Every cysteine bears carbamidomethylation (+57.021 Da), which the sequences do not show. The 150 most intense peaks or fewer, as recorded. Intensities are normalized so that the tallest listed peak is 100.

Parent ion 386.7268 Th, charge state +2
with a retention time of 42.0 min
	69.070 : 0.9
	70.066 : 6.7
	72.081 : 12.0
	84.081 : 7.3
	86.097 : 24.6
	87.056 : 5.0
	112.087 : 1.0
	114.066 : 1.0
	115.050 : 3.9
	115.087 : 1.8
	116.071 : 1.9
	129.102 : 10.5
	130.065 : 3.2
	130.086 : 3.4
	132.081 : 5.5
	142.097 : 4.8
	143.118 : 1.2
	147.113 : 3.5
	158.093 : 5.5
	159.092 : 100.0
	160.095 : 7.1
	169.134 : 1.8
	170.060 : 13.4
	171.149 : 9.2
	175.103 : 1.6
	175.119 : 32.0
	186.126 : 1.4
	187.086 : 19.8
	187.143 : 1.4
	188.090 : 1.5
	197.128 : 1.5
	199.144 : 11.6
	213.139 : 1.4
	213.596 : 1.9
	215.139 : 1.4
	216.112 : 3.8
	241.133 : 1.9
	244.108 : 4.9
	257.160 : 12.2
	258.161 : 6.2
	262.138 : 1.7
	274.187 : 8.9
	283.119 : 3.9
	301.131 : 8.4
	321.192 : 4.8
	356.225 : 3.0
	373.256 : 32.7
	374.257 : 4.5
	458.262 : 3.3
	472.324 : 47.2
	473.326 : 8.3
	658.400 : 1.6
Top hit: GGWVVVR
Reliability: 99%
Not ruled out: n/a
Mods: none; Matched intensity: 71%; Bond coverage: 5 of 6; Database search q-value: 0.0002; Source protein: Large ribosomal subunit protein uL3 (rplC, A0A1I7NCT9); Location: 199-205; Precursor neutral mass: 771.439 Da; Residues whose order the peaks leave open: none
Explained peaks: imm(W) 159.09, y4 472.32, y3 373.26, y1 175.12, y2-NH3 257.16, imm(V) 72.08, int VV 199.14, int VV-CO 171.15, y2 274.19, b3 301.13, y4 13C 473.33, imm(W) 13C 160.10, y1-NH3 158.09, a2 87.06, int GW 244.11, y5-NH3 2+ 321.19, y3 13C 374.26, b2 115.05, b3-H2O 283.12, int GW-CO 216.11, y3-NH3 356.23, y5 658.40, imm(R-NH3) 112.09

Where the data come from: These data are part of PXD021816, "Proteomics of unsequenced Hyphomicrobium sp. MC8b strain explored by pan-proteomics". The sample analysed here came from Hyphomicrobium sp. MC8b. Cell pellets lysed in LDS buffer with bead beating; short SDS-PAGE, single gel band in-gel trypsin digestion; nanoLC C18 90-min gradient on Q Exactive HF, Top20 data-dependent HCD, label-free quantification. Digestion enzyme: trypsin. MS/MS acquired on Q Exactive HF.